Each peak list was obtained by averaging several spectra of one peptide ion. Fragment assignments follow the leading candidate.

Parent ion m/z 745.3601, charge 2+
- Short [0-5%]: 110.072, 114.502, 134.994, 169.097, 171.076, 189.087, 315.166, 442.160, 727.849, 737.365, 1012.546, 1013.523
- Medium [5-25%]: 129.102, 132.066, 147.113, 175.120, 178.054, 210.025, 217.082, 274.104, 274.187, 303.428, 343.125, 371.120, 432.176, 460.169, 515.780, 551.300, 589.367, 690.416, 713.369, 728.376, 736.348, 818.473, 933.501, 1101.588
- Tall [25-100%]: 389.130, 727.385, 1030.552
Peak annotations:
y1 +R 175.12
y2 +V 274.19
y5 +TTI 589.37
y6 +T 690.42
y7 +Q 818.47
y8 +D 933.50
y9 +P 1030.55
y9²⁺ 515.78
y10 +A 1101.59
y10²⁺ 551.30
b2 +[Carboxymethyl]-TG 217.08
b3 +G 274.10
b4 +D 389.13
b5 +A 460.17
y9-H2O 1012.55
y9-NH3 1013.52
b4-H2O 371.12
b5-H2O 442.16
a1 132.07
a2 189.09
a5 432.18
precursor-H2O²⁺ 736.35
internal-AP 169.10
ID: [Carboxymethyl]-TGGDAPDQTTTIVR
Confidence: near certain, 99%
PTMs: carboxymethylation on the N-terminus
Formula: C60H100N18O26
Protein's organism: Escherichia coli
Residues the ladder does not order: T1-G2, T10-I12

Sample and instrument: Species of origin: Escherichia coli. The experiment used HCD for fragmentation.